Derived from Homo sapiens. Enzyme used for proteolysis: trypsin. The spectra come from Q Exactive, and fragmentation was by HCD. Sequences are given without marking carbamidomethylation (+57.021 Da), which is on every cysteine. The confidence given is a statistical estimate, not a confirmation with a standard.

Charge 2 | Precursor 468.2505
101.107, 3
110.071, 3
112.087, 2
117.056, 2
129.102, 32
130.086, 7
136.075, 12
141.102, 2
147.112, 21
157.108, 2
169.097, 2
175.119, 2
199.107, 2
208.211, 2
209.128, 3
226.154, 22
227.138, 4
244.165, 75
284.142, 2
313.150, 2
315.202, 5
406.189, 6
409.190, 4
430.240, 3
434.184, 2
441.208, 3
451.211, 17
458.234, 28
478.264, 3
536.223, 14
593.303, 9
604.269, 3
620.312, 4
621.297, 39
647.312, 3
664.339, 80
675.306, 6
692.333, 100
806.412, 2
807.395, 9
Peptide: RATEYAPK
Conf.: 99%
Chemical formula: C41H66N12O13 | Source protein: Small ribosomal subunit protein mS31 (MRPS31, Q92665) | Protein positions: 138-145
Peak assignments:
| m/z | ion |
|---|---|
| 692.333 | b(6) |
| 664.339 | a(6) |
| 244.165 | y(2) |
| 621.297 | b(5) |
| 129.102 | y(1)-H2O |
| 458.234 | b(4) |
| 226.154 | y(2)-H2O |
| 147.112 | y(1) |
| 136.075 | Y immonium |
| 593.303 | a(5) |
| 130.086 | y(1)-NH3 |
| 675.306 | b(6)-NH3 |
| 315.202 | y(3) |
| 227.138 | y(2)-NH3 |
| 604.269 | b(5)-NH3 |
| 101.107 | K immonium |
| 478.264 | y(4) |
| 441.208 | b(4)-NH3 |
| 430.240 | a(4) |
| 169.097 | AP internal |
| 112.087 | R-NH3 immonium |
| 141.102 | AP-CO internal |